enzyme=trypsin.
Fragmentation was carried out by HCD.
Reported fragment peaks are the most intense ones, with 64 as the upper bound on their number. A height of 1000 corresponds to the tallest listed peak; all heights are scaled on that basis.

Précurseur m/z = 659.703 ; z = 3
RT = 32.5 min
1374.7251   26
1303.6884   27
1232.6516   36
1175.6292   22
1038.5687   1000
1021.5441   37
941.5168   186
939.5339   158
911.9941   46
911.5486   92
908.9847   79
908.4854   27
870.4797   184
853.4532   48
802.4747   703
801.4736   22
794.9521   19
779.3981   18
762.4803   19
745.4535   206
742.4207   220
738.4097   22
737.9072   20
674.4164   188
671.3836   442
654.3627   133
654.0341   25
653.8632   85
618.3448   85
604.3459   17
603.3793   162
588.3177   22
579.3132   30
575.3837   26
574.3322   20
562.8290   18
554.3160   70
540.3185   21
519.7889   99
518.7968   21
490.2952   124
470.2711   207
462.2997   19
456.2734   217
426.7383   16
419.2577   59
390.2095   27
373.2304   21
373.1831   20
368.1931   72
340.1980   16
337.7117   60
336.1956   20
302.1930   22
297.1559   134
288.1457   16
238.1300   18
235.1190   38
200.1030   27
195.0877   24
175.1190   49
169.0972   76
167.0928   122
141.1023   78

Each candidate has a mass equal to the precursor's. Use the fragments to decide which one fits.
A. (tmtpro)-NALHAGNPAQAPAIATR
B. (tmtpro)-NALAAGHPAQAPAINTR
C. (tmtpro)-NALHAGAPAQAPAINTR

B

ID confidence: 0.99
Fragment ions: 141.1023: PA-CO internal | 167.0928: GH-CO internal | 169.0972: PA internal | 175.1190: y1 | 195.0877: GH internal | 200.1030: AQ internal | 235.1190: HP internal | 297.1559: PAQ internal | 336.1956: y6²⁺ | 368.1931: PAQA internal | 373.1831: y3-NH3 | 390.2095: y3 | 419.2577: b1 | 426.7383: y8-H2O²⁺ | 462.2997: a2 | 470.2711: b7²⁺ | 490.2952: b2 | 518.7968: b8²⁺ | 519.7889: y10²⁺ | 554.3160: b9²⁺ | 574.3322: y5 | 575.3837: a3 | 579.3132: y11-H2O²⁺ | 588.3177: y11²⁺ | 603.3793: b3 | 618.3448: b10²⁺ | 653.8632: b11²⁺ | 654.0341: parent-NH3³⁺ | 654.3627: y6-NH3 | 671.3836: y6 | 674.4164: b4 | 737.9072: b13²⁺ | 738.4097: b13²⁺ 13C | 742.4207: y7 | 745.4535: b5 | 802.4747: b6 | 853.4532: y8-NH3 | 870.4797: y8 | 939.5339: b7 | 941.5168: y9 | 1021.5441: y10-NH3 | 1038.5687: y10 | 1175.6292: y11 | 1232.6516: y12 | 1303.6884: y13 | 1374.7251: y14